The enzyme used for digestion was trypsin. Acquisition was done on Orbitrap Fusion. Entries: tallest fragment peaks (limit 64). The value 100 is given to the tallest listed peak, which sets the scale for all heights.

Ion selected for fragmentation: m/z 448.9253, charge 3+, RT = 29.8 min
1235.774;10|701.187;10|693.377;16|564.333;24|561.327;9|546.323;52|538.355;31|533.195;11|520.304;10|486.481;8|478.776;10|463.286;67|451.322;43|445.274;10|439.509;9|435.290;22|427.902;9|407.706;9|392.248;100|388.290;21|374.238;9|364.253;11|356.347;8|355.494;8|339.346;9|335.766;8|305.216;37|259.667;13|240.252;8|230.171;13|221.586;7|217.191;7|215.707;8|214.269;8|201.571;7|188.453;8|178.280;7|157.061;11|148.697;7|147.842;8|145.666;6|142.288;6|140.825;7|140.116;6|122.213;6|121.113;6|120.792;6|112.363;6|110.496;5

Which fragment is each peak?
451.322: y1 +K[+304.2071], 538.355: y2 +S, 392.248: b1 +[+304.2071]-S, 463.286: b2 +A, 564.333: b3 +T, 693.377: b4 +E, 445.274: b2-18, 546.323: b3-18, 364.253: a1, 435.290: a2, 305.216: cleaved tag

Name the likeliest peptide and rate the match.
  [+304.2071]-SATENSK[+304.2071], very high

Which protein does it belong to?
Breast carcinoma-amplified sequence 1 homolog (Bcas1, Q80YN3), residues 554 to 560.

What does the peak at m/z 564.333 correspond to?
That peak, m/z 564.333, is b3: the first 3 residues (SAT), charge 1+.

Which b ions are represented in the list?
b1, b2, b3 and b4.